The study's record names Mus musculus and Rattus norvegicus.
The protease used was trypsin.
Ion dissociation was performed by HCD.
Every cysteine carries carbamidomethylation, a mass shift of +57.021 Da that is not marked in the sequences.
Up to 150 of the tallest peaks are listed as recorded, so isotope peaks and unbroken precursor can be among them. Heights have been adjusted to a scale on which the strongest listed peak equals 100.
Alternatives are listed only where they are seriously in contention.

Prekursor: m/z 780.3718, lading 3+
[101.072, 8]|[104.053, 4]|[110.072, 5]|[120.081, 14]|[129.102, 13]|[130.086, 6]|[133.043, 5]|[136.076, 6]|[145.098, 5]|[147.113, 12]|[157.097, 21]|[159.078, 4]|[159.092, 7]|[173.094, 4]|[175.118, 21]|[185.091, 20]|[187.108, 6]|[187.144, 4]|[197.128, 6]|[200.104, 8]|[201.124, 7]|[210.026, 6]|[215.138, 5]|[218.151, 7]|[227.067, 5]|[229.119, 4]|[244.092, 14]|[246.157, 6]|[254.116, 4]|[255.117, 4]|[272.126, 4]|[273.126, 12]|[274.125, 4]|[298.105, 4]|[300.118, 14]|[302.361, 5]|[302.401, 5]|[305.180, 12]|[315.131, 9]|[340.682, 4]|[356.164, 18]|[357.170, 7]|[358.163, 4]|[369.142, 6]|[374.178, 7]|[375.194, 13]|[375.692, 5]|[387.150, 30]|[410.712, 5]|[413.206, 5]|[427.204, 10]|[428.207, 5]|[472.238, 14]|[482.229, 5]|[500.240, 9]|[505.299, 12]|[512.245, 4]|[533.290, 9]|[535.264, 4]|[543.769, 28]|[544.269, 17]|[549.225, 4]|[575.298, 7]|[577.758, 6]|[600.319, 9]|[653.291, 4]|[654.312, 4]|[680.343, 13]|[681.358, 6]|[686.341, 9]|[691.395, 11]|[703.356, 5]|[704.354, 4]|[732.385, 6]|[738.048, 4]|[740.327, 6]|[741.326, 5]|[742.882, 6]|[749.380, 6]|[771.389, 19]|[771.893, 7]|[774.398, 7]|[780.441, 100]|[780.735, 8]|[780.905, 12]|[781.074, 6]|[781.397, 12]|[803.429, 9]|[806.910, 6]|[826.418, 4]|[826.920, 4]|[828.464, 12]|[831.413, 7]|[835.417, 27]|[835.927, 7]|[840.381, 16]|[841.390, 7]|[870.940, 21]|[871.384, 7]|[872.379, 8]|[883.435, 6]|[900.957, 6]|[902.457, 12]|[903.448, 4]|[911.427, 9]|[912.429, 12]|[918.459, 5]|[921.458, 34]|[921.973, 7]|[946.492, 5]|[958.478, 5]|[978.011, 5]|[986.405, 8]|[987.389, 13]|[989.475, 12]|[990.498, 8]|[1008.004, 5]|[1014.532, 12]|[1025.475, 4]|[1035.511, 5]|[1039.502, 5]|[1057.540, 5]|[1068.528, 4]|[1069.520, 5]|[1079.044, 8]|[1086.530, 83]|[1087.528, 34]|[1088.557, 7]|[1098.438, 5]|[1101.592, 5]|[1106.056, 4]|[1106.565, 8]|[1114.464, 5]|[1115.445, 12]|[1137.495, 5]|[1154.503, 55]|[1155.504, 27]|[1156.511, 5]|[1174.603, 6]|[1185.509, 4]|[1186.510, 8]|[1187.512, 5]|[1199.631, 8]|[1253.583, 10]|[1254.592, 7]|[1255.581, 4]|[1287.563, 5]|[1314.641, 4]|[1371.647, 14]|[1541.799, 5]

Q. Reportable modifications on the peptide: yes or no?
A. Nope.

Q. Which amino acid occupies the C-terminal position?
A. Arginine, written R.

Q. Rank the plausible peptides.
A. {"RVYNFCAQDVPSAQQWVDR": "99%"}

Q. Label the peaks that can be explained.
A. 175.12 (y1) | 575.30 (y4) | 703.36 (y5) | 831.41 (y6) | 902.46 (y7) | 989.48 (y8) | 1086.53 (y9) | 543.77 (y9++) | 533.29 (b4) | 680.34 (b5) | 340.68 (b5++) | 840.38 (b6) | 911.43 (b7) | 1039.50 (b8) | 1154.50 (b9) | 577.76 (b9++) | 1253.58 (b10) | 1025.48 (b17++) | 272.13 (y2-H2O) | 273.13 (y2-NH3) | 686.34 (y5-NH3) | 1068.53 (y9-H2O) | 1069.52 (y9-NH3) | 535.26 (y9-NH3++) | 120.08 (b2-NH3++) | 201.12 (b3-H2O++) | 1137.50 (b9-NH3) | 883.44 (a7) | 315.13 (int(AQD)) | 512.25 (int(PSAQQ)) | 101.07 (immonium Q) | 133.04 (immonium C(cam)) | 136.08 (immonium Y) | 159.09 (immonium W) | 274.13 (y2-NH3 13C) | 544.27 (y9++ 13C) | 704.35 (y5 13C) | 841.39 (b6 13C) | 903.45 (y7 13C) | 1087.53 (y9 13C) | 1155.50 (b9 13C) | 1156.51 (b9 13C2) | 1254.59 (b10 13C) | 1255.58 (b10 13C2)
Likely co-fragmented peptide: SPSDITAGAGLGDGQWHSVSLSAK, 3+, precursor 781.05. Ions: 147.11 (y1) | 185.09 (b2) | 218.15 (y2) | 305.18 (y3) | 387.15 (b4) | 500.24 (b5) | 505.30 (y5) | 691.40 (y7) | 828.46 (y8) | 1014.53 (y9) | 1199.63 (y11) | 1314.64 (y12)